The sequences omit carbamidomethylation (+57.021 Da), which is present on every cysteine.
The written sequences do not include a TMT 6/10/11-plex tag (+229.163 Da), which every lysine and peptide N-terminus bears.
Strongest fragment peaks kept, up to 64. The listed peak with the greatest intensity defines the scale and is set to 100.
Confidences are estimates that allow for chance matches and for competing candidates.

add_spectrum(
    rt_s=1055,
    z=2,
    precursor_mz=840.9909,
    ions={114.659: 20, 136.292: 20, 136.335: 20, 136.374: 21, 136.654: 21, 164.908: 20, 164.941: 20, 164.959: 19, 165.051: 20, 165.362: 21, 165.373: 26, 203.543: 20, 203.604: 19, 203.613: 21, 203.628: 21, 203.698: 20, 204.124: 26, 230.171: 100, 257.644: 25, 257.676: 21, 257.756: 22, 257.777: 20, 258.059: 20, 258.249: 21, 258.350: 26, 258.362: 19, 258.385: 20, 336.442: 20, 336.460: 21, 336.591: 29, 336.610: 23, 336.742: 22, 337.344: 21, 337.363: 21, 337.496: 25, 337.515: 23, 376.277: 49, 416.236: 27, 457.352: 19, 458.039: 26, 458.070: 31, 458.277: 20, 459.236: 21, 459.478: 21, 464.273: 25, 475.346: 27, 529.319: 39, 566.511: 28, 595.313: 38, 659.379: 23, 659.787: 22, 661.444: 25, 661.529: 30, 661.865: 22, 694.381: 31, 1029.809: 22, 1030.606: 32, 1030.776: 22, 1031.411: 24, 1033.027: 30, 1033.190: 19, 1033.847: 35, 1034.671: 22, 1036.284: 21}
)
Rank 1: FSMVIDNGIVK
Estimated confidence: fairly high
Alternatives: none
Modified residues: only the fixed ones
Molecular formula: C71[13C]8H131N15[15N]2O20S
Theoretical neutral mass: 1679.9686 Da
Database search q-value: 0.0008
Species: Mus musculus
Order taken from the database: F1-S2, I5-I9
Fragment matches:
  230.171 whole tag
  376.277 y1
  595.313 b3
  694.381 b4
  475.346 y2
  464.273 b2

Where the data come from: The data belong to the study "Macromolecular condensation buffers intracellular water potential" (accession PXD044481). Source organism: Mus musculus. Digestion protease: trypsin. Instrument = Q Exactive; fragmentation = HCD.